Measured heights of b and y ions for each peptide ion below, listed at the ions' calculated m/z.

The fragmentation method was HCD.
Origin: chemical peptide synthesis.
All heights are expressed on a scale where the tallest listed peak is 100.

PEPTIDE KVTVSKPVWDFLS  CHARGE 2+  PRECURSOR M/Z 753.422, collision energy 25
106.050: 1 "y1";
219.134: 14 "y2";
228.171: 17 "b2";
329.218: 10 "b3";
366.202: 5 "y3";
428.287: 21 "b4";
481.229: 2 "y4";
513.311: 5 "b9^2";
515.319: 11 "b5";
570.824: 19 "b10^2";
643.414: 23 "b6";
644.358: 66 "b11^2";
667.309: 5 "y5";
700.900: 100 "b12^2";
839.535: 13 "b8";
863.430: 18 "y7";
991.525: 5 "y8";
1025.614: 9 "b9";
1078.557: 11 "y9";
1140.641: 10 "b10";
1177.625: 6 "y10";
1278.673: 22 "y11";
1287.710: 8 "b11";
1377.741: 6 "y12"

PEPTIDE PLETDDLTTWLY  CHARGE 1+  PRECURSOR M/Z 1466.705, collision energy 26
211.144: 4 "b2";
340.187: 22 "b3";
441.234: 22 "b4";
481.245: 1 "y3";
556.261: 41 "b5";
671.288: 66 "b6";
683.340: 3 "y5";
784.372: 76 "b7";
796.424: 3 "y6";
885.420: 81 "b8";
986.468: 85 "b9";
1026.478: 4 "y8";
1127.526: 5 "y9";
1172.547: 91 "b10";
1285.631: 100 "b11"

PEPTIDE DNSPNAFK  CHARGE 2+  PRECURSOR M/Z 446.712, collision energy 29
147.113: 50 "y1";
230.077: 86 "b2";
288.661: 8 "y5^2";
294.181: 28 "y2";
317.109: 19 "b3";
332.177: 4 "y6^2";
365.218: 19 "y3";
479.261: 21 "y4";
576.314: 99 "y5";
599.242: 2 "b6";
663.346: 100 "y6";
777.389: 10 "y7"

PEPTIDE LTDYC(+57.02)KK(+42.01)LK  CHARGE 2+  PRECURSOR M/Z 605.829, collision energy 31
147.113: 18 "y1";
215.139: 21 "b2";
260.197: 9 "y2";
330.166: 13 "b3";
359.718: 4 "y5^2";
430.302: 22 "y3";
441.249: 38 "y6^2";
476.234: 2 "b7^2";
493.229: 2 "b4";
498.763: 48 "y7^2";
549.287: 100 "y8^2";
558.397: 20 "y4";
653.260: 1 "b5";
718.428: 34 "y5";
781.355: 2 "b6";
881.491: 32 "y6";
951.460: 13 "b7";
996.518: 60 "y7";
1064.544: 5 "b8";
1097.566: 19 "y8"

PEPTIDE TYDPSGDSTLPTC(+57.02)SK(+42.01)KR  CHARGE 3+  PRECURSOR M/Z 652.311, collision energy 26
265.118: 13 "b2";
380.145: 18 "b3";
459.745: 5 "y7^2";
610.327: 4 "y10^2";
667.840: 2 "y11^2";
696.351: 8 "y12^2";
739.867: 11 "y13^2";
788.393: 100 "y14^2";
845.907: 61 "y15^2";
918.483: 18 "y7";
927.439: 2 "y16^2";
1031.567: 2 "y8";
1132.614: 1 "y9";
1219.646: 1 "y10"